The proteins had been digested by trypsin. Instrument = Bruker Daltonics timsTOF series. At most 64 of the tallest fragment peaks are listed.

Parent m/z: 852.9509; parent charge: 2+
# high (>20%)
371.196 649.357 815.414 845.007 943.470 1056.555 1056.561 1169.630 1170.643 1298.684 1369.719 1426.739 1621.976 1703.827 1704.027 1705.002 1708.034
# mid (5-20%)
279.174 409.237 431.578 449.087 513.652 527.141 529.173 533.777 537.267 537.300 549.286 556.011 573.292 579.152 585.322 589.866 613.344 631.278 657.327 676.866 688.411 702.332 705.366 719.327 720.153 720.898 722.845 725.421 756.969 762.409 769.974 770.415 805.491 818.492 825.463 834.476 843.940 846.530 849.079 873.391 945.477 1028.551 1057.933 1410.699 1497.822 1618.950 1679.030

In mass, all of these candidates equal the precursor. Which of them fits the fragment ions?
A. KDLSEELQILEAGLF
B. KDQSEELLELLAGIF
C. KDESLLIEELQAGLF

Choose A, KDLSEELQILEAGLF.

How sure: secure
Assignments:
1426.739  b13
1056.555  b9
1298.684  b11
1369.719  b12
943.470  b8
815.414  b7
649.357  y6
1170.643  b10 iso1
1169.630  b10
279.174  y2
770.415  b14++
705.366  b13-NH3++
585.322  b10++
573.292  b5
843.940  prec-H2O++
702.332  b6